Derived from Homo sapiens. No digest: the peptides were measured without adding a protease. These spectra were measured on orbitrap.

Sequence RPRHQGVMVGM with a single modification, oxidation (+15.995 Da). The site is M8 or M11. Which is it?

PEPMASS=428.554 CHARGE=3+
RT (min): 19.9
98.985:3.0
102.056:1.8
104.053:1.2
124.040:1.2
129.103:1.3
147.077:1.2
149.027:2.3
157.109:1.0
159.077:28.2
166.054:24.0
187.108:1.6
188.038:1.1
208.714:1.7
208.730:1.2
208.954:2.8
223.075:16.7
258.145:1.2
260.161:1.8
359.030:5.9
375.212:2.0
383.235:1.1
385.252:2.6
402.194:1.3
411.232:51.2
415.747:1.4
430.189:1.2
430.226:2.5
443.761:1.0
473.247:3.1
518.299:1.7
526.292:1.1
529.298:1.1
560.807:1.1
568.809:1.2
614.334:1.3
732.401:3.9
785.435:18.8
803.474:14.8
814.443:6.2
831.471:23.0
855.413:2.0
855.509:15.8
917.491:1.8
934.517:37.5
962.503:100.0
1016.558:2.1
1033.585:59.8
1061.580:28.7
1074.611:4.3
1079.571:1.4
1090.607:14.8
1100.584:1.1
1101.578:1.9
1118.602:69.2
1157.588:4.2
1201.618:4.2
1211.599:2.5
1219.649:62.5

The site is M11: RPRHQGVMVGM[Oxidation]. b8 at 962.503, b9 at 1061.580 and b10 at 1118.602: consistent with M11, not with M8.

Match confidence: very high, 99%
Fragment assignments: y1-CH4SO 102.056 | imm(M) 104.053 | y2-CH4SO 159.077 | y1 166.054 | y2 223.075 | y3-CH4SO 258.145 | b8-NH3^2+ 473.247 | b6 732.401 | a7 803.474 | b7-NH3 814.443 | b7 831.471 | a8 934.517 | b8 962.503 | a9 1033.585 | b9 1061.580 | a10 1090.607 | b10-H2O 1100.584 | b10-NH3 1101.578 | b10 1118.602